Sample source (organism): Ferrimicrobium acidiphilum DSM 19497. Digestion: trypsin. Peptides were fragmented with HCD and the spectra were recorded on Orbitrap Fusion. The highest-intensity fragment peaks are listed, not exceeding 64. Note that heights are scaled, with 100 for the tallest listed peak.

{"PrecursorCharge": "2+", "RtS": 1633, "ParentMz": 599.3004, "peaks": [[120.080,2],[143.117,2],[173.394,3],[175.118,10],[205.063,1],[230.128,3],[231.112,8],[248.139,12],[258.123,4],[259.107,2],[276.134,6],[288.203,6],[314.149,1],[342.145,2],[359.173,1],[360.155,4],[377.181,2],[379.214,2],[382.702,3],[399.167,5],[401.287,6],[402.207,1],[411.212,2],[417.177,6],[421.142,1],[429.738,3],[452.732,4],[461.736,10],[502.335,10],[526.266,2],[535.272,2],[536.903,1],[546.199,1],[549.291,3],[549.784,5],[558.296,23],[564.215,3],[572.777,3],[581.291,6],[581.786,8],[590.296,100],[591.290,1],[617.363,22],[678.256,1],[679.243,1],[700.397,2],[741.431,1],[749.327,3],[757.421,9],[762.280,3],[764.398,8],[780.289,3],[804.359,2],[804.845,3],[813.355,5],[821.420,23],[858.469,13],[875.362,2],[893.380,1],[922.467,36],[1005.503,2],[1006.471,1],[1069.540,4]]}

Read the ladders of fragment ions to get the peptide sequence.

Converting the precursor at m/z 599.3004 (2+) to neutral mass gives 1196.586 Da.

y series, reading in from the C-terminus, initial value water plus a proton (19.018):
y1 175.118: +156.100 = R
y2 288.203: +113.085 = L/I
y3 401.287: +113.084 = L/I
y4 502.335: +101.048 = T
y5 617.363: +115.028 = D
y6 764.398: +147.035 = M(+15.99)
y7 821.420: +57.022 = G
y8 922.467: +101.047 = T
y9 1069.540: +147.073 = F
What is left from the last y ion to MH+: 128.05 = Q

b series, reading in from the N-terminus, initial value a proton (1.007):
b2 276.134: +275.127 = maybe F + Q, or K + M(+15.99); order not shown
b3 377.181: +101.047 = T

QFTGM(+15.99)DTLIR matches; calculated mass 1196.586 Da. Note that the steps do not separate L from I.

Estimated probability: 99%
Fragment matches: prec-18(2+) = 590.296 | y8 = 922.467 | y7 = 821.420 | y5 = 617.363 | y8-64 = 858.469 | a2 = 248.139 | y8(2+) = 461.736 | y1 = 175.118 | y4 = 502.335 | y7-64 = 757.421 | y6 = 764.398 | b4-17 = 417.177 | y2 = 288.203 | b2 = 276.134 | y3 = 401.287 | b3-17 = 360.155 | b2-18 = 258.123 | y8-18(2+) = 452.732 | y9 = 1069.540 | y8-64(2+) = 429.738 | b7-17 = 780.289 | y6(2+) = 382.702 | b5-17 = 564.215 | b2-17 = 259.107 | y6-64 = 700.397 | y7-64(2+) = 379.214 | y9(2+) = 535.272 | y7(2+) = 411.212 | immonium F = 120.080 | y9-18(2+) = 526.266 | b3 = 377.181 | b3-18 = 359.173 | b6-17 = 679.243 | internal-GM(+15.99) = 205.063 | b8-17 = 893.380 | b6-18 = 678.256 | internal-TGM(+15.99)D = 421.142 | y7-18(2+) = 402.207